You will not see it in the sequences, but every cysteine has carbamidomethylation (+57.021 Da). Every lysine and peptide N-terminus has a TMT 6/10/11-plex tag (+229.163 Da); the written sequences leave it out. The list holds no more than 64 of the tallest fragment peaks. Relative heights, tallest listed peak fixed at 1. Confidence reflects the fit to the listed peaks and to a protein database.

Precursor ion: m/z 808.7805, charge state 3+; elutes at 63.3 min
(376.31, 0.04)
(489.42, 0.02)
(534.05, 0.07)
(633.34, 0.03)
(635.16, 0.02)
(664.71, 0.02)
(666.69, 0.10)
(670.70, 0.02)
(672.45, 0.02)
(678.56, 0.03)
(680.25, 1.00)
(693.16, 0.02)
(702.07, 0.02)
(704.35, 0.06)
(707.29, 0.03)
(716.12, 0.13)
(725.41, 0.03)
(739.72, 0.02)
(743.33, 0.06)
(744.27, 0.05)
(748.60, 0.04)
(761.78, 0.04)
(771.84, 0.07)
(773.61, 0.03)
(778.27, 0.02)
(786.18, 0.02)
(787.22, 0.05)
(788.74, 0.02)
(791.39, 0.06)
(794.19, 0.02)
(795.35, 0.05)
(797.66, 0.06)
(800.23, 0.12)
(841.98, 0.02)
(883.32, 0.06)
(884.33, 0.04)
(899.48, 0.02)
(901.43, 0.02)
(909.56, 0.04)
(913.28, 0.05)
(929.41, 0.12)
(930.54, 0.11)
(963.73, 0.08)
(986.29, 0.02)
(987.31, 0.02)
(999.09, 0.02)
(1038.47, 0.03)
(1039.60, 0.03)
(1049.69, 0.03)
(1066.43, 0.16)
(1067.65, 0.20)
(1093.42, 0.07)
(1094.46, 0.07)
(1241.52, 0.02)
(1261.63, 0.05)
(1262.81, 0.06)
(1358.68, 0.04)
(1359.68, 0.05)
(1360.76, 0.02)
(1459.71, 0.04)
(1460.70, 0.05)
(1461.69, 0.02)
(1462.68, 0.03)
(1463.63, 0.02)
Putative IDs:
1) DIITAWHPPAPLPSPGTTAPR, 0.90
Modifications: only the fixed ones | Elemental formula: C109[13C]4H175N28[15N]O30 | Theoretical neutral mass: 2423.3164 Da | Error: +1.3 ppm | Matched intensity: 43% | Cleavages seen: 6 of 20 | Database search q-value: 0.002 | Observed mass: 2423.320 Da | Residues the ladder does not order: D1-A5, P9-A10, P11-L12, P13-R21
Interpreted peaks:
b10^2+	666.69
y14^2+	680.25
b5-H2O	725.41
b5	743.33
y9	883.32
y9 13C	884.33
a6	901.43
b6	929.41
b7	1066.43
y11	1093.42
y13	1261.63
y14	1358.68

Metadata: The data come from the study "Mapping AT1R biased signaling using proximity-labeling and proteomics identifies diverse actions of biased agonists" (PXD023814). The origin of the sample is Homo sapiens. Recorded for this sample: material: cells (streptavidin-enriched proximity-labeled proteins); genotype: doxycycline-inducible AT1R-APEX overexpression; extract: biotin-streptavidin enrichment; method: TMT multiplexed labeling, Orbitrap. Proteolysis was carried out with trypsin. The method of fragmentation was CID. Expect fragment mass errors of up to 0.5 m/z.